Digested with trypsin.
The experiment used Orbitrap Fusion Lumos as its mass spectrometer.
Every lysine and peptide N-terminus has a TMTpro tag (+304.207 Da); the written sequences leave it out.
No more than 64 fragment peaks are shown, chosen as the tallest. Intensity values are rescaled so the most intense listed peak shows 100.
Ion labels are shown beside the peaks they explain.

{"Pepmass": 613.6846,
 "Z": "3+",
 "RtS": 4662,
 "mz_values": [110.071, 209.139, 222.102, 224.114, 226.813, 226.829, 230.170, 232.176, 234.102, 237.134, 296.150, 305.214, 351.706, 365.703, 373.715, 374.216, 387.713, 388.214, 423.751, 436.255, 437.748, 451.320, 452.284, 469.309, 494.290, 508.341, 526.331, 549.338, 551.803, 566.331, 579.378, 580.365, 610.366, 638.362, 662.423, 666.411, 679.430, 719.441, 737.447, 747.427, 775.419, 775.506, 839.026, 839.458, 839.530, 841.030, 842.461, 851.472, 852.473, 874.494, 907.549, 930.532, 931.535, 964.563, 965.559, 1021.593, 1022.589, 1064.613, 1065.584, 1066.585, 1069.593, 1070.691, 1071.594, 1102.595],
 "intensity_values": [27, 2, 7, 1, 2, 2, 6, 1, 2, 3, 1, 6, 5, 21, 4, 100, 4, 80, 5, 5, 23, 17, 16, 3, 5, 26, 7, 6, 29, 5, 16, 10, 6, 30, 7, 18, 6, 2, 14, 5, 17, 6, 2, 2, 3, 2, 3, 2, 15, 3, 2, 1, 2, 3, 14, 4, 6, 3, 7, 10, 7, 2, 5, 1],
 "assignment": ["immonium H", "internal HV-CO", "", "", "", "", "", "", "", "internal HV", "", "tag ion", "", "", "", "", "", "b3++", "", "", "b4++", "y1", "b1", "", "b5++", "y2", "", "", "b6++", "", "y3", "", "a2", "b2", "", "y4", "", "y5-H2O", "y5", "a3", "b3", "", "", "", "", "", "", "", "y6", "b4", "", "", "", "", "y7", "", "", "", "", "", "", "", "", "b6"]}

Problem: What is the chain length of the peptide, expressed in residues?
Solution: 11 residues.

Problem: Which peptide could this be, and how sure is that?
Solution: {"FWHVLDASAGK": 0.99}

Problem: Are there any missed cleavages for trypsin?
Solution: Zero.

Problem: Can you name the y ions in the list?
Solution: y1, y2, y3, y4, y5, y6 and y7.

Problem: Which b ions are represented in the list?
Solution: b1, b2, b3, b4, b5 and b6.